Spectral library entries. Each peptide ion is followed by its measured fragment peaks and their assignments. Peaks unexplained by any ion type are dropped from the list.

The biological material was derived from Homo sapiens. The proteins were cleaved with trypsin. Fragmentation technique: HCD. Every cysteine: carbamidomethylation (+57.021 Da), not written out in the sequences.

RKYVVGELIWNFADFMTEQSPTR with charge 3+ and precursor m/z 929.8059
mz:120.08 int:331 Imm-F
mz:159.09 int:634 Imm-W
mz:175.12 int:183 y1
mz:187.07 int:113 int. GE
mz:243.13 int:117 int. EL
mz:301.13 int:295 int. WN
mz:356.19 int:123 y3-17
mz:373.22 int:385 y3
mz:460.25 int:536 y4
mz:473.28 int:114 b8^2+
mz:519.34 int:142 a4
mz:547.34 int:182 b4
mz:588.31 int:501 y5
mz:646.40 int:199 b5
mz:679.89 int:143 b11^2+
mz:680.39 int:162 b11^2+ isotope
mz:717.36 int:418 y6
mz:818.40 int:1000 y7
mz:832.48 int:467 b7
mz:945.56 int:341 b8
mz:949.45 int:806 y8
mz:1030.64 int:364 a9
mz:1058.64 int:654 b9
mz:1096.52 int:587 y9
mz:1211.54 int:701 y10
mz:1244.72 int:137 b10
mz:1282.58 int:656 y11
mz:1429.64 int:168 y12
mz:1430.65 int:187 y12 isotope
mz:1543.69 int:134 y13
Probability: 99%

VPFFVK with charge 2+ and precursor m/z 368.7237
mz:120.08 int:167 Imm-F
mz:129.10 int:193 y1-18
mz:130.09 int:145 y1-17
mz:147.11 int:220 y1
mz:169.13 int:92 a2
mz:197.13 int:54 b2
mz:217.13 int:312 int. PF-28
mz:219.15 int:62 int. FV-28
mz:228.17 int:27 y2-18
mz:245.13 int:501 int. PF
mz:246.18 int:251 y2
mz:247.14 int:25 int. FV
mz:267.15 int:102 int. FF-28
mz:295.14 int:180 int. FF
mz:319.19 int:1000 y5^2+
mz:392.20 int:561 int. PFF
mz:393.25 int:308 y3
mz:463.27 int:124 a4
mz:491.27 int:129 b4
mz:540.32 int:559 y4
mz:637.37 int:751 y5
Probability: 99%